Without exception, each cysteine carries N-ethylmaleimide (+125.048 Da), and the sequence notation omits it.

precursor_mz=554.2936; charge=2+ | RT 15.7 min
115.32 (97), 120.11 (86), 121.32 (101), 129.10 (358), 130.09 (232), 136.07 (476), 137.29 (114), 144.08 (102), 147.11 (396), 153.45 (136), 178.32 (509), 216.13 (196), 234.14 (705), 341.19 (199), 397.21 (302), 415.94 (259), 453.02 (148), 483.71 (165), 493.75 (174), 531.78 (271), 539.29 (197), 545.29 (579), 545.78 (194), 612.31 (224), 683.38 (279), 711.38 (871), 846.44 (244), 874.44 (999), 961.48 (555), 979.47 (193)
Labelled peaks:
129.10 y1-H2O
130.09 y1-NH3
136.07 Y immonium
147.11 y1
216.13 y2-H2O
234.14 y2
341.19 b3
397.21 y3
545.29 p-H2O 2+
545.78 p-NH3 2+
612.31 b6
683.38 a7
711.38 b7
846.44 a8
874.44 b8
961.48 b9
Rank 1: SPRPSSVYSK - 99%
Modifications: none | Molecular formula: C48H78N14O16 | Explained intensity: 73% | Bond coverage: 5 of 9 | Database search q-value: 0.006 | Residues the ladder does not order: S1-R3, P4-S6

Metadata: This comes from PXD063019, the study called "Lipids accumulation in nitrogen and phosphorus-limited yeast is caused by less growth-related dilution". The study's record names Yarrowia lipolytica and Rhodotorula toruloides. Sample details: strain: IFO0880; material: cells; method: label-free data-dependent acquisition, Orbitrap Fusion Lumos. Enzyme: trypsin. Fragmentation | HCD.